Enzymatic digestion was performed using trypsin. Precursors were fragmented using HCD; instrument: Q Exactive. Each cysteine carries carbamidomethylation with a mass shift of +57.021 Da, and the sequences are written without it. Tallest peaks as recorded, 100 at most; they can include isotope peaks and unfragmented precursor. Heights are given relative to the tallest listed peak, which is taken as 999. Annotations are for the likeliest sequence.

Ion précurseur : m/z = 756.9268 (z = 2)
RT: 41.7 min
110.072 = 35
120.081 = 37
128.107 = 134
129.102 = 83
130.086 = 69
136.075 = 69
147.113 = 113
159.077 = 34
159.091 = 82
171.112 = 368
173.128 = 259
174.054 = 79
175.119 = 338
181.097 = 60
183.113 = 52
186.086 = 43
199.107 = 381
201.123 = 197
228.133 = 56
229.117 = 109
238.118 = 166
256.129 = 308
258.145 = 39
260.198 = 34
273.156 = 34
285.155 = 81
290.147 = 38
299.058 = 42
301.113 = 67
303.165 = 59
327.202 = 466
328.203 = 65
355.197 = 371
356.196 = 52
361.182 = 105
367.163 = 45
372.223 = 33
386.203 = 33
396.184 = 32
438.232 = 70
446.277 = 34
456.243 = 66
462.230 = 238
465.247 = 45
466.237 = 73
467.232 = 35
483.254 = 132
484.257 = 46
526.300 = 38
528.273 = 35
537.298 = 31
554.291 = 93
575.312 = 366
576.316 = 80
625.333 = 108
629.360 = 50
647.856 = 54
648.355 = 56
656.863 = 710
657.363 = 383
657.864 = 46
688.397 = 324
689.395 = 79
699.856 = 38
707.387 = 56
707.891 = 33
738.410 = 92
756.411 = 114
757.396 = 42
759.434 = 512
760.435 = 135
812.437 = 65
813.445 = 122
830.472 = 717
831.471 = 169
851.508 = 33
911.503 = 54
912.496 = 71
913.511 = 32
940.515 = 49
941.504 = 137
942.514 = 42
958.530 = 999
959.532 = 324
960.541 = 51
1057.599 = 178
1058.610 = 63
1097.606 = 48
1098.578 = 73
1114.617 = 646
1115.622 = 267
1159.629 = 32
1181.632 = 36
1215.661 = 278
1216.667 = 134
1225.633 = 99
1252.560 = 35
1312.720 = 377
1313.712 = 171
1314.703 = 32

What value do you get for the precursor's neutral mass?
The expression (m/z − 1.00728) × 2 evaluates to 1511.839 Da.

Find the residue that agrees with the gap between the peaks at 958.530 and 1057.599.
The peaks are 99.069 apart, matching valine (V) with residue mass 99.068.

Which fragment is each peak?
y1 +R at 175.119, y2 +D at 290.147, y3 +A at 361.182, y4 +T at 462.230, y5 +L at 575.312, y6 +I at 688.397, y7 +A at 759.434, y8 +A at 830.472, y9 +Q at 958.530, y10 +V at 1057.599, y12 +AS at 1215.661, y13 +P at 1312.720, y13 2+ at 656.863, y14 2+ +T at 707.387, b2 +VT at 201.123, b5 +PAS at 456.243, y8-NH3 at 813.445, y9-H2O at 940.515, y9-NH3 at 941.504, y13-H2O 2+ at 647.856, y13-NH3 2+ at 648.355, b2-H2O at 183.113, b5-H2O at 438.232, b6-H2O at 537.298, a2 at 173.128, int. AS at 159.077, int. TP-CO at 171.112, int. TP-H2O at 181.097, int. TP at 199.107, int. VQ at 228.133, int. PAS-H2O at 238.118, int. PAS at 256.129, int. ASV at 258.145, int. PASV at 355.197, int. ASVQ at 386.203, int. PASVQ at 483.254, int. PASVQA at 554.291, int. PASVQ 13C at 484.257, y5 13C at 576.316, y13 2+ 13C at 657.363, y13 2+ 13C2 at 657.864, y6 13C at 689.395, y14 2+ 13C at 707.891, y7 13C at 760.435, y8 13C at 831.471, y9-NH3 13C at 942.514, y9 13C at 959.532, y9 13C2 at 960.541, y10 13C at 1058.610, y12 13C at 1216.667, y13 13C at 1313.712

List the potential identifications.
VTPASVQAAILTADR
Estimated probability: 99%